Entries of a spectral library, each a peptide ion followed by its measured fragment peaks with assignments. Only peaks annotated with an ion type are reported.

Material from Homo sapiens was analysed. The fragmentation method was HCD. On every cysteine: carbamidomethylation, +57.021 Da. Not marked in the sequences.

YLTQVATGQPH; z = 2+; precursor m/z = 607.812
- 253.130 [100.0%] (y2)
- 610.294 [99.8%] (y6)
- 249.160 [69.5%] (a2)
- 277.155 [51.2%] (b2)
- 136.076 [46.2%] (immonium Y)
- 709.361 [42.0%] (y7)
- 539.256 [37.9%] (y5)
- 235.119 [37.6%] (y2-18)
- 938.469 [35.8%] (y9)
- 230.114 [29.5%] (internal TQ)
- 438.209 [21.6%] (y4)
- 820.401 [9.1%] (y8-17)
- 329.182 [8.4%] (internal TQV)
- 605.328 [6.8%] (b5)
- 488.248 [6.7%] (b4-18)
- 378.204 [6.4%] (b3)
- 156.077 [6.4%] (y1)
- 691.349 [6.4%] (y7-18)
- 506.260 [6.2%] (b4)
- 360.194 [5.7%] (b3-18)
- 343.200 [5.4%] (internal LTQ)
- 110.072 [3.4%] (immonium H)
Probability: 0.99